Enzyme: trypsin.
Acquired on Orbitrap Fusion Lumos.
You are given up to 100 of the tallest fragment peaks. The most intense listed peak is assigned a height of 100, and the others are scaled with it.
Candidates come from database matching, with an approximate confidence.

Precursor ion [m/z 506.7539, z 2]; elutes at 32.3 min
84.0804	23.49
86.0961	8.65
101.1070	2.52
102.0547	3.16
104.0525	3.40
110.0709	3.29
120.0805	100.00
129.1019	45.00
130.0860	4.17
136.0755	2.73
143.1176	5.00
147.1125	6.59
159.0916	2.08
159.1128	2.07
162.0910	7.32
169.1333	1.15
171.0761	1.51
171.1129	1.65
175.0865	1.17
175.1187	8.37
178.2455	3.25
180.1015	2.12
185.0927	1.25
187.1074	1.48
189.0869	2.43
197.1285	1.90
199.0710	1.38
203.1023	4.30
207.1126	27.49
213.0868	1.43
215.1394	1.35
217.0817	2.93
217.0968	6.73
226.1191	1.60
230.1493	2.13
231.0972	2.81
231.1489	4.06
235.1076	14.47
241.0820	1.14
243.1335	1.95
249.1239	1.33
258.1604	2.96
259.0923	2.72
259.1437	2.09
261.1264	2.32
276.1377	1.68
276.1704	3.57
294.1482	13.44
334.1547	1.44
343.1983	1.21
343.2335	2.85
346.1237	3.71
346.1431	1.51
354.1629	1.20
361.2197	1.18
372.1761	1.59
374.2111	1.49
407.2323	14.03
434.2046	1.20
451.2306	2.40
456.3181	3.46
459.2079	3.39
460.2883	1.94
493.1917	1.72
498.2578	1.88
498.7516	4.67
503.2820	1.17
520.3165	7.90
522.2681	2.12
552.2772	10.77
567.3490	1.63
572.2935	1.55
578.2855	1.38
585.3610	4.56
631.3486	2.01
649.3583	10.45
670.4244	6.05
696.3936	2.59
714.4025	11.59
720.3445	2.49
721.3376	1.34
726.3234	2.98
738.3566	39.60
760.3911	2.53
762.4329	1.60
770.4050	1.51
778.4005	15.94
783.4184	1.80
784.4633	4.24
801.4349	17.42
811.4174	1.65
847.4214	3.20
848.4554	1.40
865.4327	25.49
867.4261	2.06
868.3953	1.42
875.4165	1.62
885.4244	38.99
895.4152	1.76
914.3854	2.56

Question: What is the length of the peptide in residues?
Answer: 8 residues.

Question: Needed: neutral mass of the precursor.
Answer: 1011.493 Da, obtained as 2 × (m/z − 1.00728).

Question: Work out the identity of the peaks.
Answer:
  147.11 y1 +K
  294.15 y2 +M(+15.99)
  407.23 y3 +L
  520.32 y4 +I
  649.36 y5 +E
  778.40 y6 +E
  865.43 y7 +S
  235.11 b2 +FS
  493.19 b4 +EE
  129.10 y1-18
  130.09 y1-17
  230.15 y2-64
  276.14 y2-18
  343.23 y3-64
  456.32 y4-64
  585.36 y5-64
  631.35 y5-18
  714.40 y6-64
  760.39 y6-18
  801.43 y7-64
  847.42 y7-18
  217.10 b2-18
  346.14 b3-18
  207.11 a2
  189.09 int. SE-28
  199.07 int. SE-18
  215.14 int. EI-28
  217.08 int. SE
  231.10 int. EE-28
  241.08 int. EE-18
  243.13 int. EI
  259.09 int. EE
  261.13 int. LM(+15.99)
  346.12 int. SEE
  354.16 int. EEI-18
  372.18 int. EEI
  374.21 int. ILM(+15.99)
  459.21 int. SEEI
  84.08 imm. K-17
  86.10 imm. L/I
  101.11 imm. K
  102.05 imm. E
  104.05 imm. M
  120.08 imm. F

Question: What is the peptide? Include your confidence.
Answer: FSEEILM(+15.99)K (99%)
Further peaks fit a co-eluting peptide: KFWTFER, 2+, precursor 507.26. Ions: y1 175.12, b2 276.17, y3 451.23, y4 552.28, y5 738.36, y6 885.42